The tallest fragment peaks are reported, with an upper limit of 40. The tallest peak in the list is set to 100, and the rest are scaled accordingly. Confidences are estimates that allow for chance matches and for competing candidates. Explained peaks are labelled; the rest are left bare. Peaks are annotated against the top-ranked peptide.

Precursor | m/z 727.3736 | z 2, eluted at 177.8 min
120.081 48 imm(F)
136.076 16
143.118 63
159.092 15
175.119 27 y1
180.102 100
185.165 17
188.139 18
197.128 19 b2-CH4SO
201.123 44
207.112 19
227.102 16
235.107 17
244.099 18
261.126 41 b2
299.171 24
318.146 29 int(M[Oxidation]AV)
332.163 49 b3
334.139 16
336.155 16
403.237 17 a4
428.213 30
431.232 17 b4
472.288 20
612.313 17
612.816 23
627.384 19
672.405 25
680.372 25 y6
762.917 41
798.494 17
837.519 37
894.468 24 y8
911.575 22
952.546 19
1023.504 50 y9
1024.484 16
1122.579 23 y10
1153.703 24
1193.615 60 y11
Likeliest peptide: LM[Oxidation]AVEDVFSITGR
Conf.: almost certain, 99%
PTMs: oxidation on M2
Elemental formula: C63H104N16O21S
Precursor mass error: +3.0 ppm
Peptide ends: one end was not made by the enzyme
Order not fixed by the main ion series: L1-M2, D6-V7, F8-G12

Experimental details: The study examines how naturally resistant marine Synechococcus cyanobacteria resist infection by specialist and generalist cyanophages, and whether resistance acts outside the cell (blocking entry) or inside it (arrest during infection). Proteomics was run on cyanobacterial cultures infected with cyanophages, plus an uninfected culture. Experimental condition: organism: Synechococcus; treatment: cyanophage infection. The sample was digested using trypsin. Instrument: Q Exactive; fragmentation: HCD.